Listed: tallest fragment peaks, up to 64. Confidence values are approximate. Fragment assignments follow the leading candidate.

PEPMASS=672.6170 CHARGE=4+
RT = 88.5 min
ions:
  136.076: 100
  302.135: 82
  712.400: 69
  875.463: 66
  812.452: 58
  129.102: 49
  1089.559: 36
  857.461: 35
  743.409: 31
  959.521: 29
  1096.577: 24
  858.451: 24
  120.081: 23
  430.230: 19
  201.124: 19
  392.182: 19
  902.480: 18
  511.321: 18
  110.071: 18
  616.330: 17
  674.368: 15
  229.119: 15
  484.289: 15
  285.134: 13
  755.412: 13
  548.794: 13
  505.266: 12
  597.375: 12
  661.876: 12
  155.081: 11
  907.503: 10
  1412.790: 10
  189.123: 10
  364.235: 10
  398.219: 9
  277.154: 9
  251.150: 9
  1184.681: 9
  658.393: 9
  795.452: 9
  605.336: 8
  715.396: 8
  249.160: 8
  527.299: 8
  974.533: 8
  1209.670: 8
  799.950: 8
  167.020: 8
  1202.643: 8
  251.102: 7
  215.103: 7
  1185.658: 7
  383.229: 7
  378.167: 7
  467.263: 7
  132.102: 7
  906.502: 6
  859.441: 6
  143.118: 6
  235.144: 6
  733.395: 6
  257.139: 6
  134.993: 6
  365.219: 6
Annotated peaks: [(136.076, "immonium Y"), (302.135, "y3"), (712.400, "b6"), (875.463, "b7"), (812.452, "y8"), (1089.559, "b9"), (857.461, "y15++"), (743.409, "y13++"), (959.521, "y9"), (1096.577, "y10"), (120.081, "immonium F"), (430.230, "y4"), (201.124, "internal LD-CO"), (392.182, "internal LDY"), (511.321, "internal PVSVK"), (110.071, "immonium H"), (616.330, "y6"), (229.119, "internal LD"), (484.289, "b4"), (285.134, "internal HF"), (548.794, "y10++"), (505.266, "internal DLYL"), (597.375, "b5"), (661.876, "y12++"), (155.081, "internal PG"), (364.235, "internal LIH"), (398.219, "y8-NH3++"), (277.154, "internal LY"), (251.150, "internal IH"), (605.336, "y11++"), (715.396, "y7"), (249.160, "internal LY-CO"), (527.299, "internal YLIH"), (974.533, "b8"), (1209.670, "y11"), (799.950, "y14++"), (1202.643, "b10"), (215.103, "internal VD"), (383.229, "internal PVSV"), (378.167, "internal DYV"), (467.263, "b4-NH3"), (257.139, "internal HF-CO")]
Best candidate: KNLQLDYVDLYLIHFPVSVKPGE (99%)
Modified residues: none; Chemical formula: C127H195N29O35; Calculated mass: 2686.4370 Da; Precursor error: +0.7 ppm; Share of listed intensity explained: 78%; Cleavages seen: 16 of 22; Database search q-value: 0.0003; Measured neutral mass: 2686.439 Da; Stretches of unproven order: K1-Q4, S18-V19, P21-E23

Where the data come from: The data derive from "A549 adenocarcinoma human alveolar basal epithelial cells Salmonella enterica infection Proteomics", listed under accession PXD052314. The study covers Escherichia coli and Homo sapiens. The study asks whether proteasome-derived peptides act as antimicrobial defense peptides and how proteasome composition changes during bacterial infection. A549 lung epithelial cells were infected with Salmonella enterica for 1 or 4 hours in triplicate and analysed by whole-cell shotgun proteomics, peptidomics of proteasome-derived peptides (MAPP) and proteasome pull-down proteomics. Take into account that no protease digestion was applied to these peptides. Setup: Orbitrap Exploris 480, HCD.